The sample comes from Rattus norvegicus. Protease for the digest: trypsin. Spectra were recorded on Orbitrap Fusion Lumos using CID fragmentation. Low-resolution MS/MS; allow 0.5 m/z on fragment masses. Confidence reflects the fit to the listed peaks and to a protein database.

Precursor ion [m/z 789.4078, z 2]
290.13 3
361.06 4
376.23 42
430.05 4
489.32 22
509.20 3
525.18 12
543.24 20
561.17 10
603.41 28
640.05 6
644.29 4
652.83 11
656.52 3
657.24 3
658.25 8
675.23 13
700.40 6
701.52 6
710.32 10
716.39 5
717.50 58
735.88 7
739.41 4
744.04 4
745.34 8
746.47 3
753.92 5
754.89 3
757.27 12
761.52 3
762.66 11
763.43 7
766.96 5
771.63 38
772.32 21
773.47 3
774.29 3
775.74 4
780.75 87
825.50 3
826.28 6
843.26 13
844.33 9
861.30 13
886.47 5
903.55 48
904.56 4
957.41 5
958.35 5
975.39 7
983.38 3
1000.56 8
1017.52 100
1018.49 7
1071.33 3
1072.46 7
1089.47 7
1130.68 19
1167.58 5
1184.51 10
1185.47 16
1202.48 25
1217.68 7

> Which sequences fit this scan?
1. ASDSSINWNNLK(tmt) [99%]

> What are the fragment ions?
y6 at 1017.52, p-H2O++ at 780.75, y4 at 717.50, y5 at 903.55, y1 at 376.23, y3 at 603.41, b11 at 1202.48, y2 at 489.32, b6-H2O at 543.24, y7 at 1130.68, b11-NH3 at 1185.47, b8 at 861.30, b7 at 675.23, b8-H2O at 843.26, y9++ at 652.83, b6 at 561.17, b11-H2O at 1184.51, y10++ at 710.32, b7-NH3 at 658.25, y6-NH3 at 1000.56, b10-NH3 at 1072.46, b10 at 1089.47, b9 at 975.39, y8 at 1217.68, y6 isotope at 1018.49, y4-NH3 at 700.40, b9-NH3 at 958.35, b9-H2O at 957.41, y5-NH3 at 886.47, y11++ at 753.92, b5-H2O at 430.05, y5 isotope at 904.56, b4 at 361.06, b7-H2O at 657.24, y6++ at 509.20, b10-H2O at 1071.33

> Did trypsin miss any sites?
None.

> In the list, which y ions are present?
y1, y2, y3, y4, y5, y6, y7, y8, y9, y10 and y11.

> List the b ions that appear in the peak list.
b4, b6, b7, b8, b9, b10 and b11.

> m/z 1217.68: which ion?
The peak at m/z 1217.68 is the ion y8, which here means the last 8 residues (SINWNNLK), charge 1+.